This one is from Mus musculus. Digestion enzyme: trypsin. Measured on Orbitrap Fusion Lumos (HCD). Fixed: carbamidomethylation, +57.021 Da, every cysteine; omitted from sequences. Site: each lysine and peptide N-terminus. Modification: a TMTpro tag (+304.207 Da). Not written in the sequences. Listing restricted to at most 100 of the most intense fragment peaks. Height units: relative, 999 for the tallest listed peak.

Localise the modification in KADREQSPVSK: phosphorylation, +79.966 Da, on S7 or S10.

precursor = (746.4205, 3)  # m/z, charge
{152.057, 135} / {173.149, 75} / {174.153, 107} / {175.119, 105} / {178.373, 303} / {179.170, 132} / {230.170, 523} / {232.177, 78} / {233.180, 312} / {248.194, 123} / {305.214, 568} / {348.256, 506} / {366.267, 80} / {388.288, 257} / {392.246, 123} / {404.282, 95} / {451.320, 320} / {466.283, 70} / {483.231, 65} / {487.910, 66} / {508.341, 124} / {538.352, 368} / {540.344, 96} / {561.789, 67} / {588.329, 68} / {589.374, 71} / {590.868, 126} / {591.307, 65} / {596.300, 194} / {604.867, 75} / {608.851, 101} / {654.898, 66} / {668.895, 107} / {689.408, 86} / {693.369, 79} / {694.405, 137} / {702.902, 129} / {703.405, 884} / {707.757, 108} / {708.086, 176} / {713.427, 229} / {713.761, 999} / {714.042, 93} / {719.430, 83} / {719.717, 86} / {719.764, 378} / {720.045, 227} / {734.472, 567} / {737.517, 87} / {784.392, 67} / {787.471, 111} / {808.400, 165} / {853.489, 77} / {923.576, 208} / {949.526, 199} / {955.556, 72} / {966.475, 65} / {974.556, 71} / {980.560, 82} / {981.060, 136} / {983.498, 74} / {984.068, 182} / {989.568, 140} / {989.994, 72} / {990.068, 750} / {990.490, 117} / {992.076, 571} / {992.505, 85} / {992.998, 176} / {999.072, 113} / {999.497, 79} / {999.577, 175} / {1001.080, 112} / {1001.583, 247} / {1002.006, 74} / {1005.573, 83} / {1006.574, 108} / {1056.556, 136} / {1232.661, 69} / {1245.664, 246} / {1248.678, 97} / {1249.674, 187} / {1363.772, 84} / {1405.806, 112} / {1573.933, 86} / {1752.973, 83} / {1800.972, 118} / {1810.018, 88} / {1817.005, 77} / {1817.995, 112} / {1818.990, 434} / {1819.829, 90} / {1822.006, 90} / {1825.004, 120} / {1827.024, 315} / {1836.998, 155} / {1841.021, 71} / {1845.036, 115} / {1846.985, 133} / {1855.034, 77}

There is a fit between y2 at 538.352 and y4 at 734.472 and S7, and none between y2 at 538.352 and y4 at 734.472 and S10. The peptide is KADREQS(+79.97)PVSK; the site is S7.

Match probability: 0.99
Fragment annotation: cleaved tag = 305.21, y1 = 451.32, y6-H3PO4^2+ = 466.28, y2 = 538.35, b4^2+ = 540.34, b5^2+ = 604.87, y8-H3PO4^2+ = 608.85, b6^2+ = 668.90, b7-H3PO4^2+ = 703.41, prec-H3PO4^3+ = 713.76, y4 = 734.47, b1 = 737.52, b3 = 923.58, b7-H3PO4 = 1405.81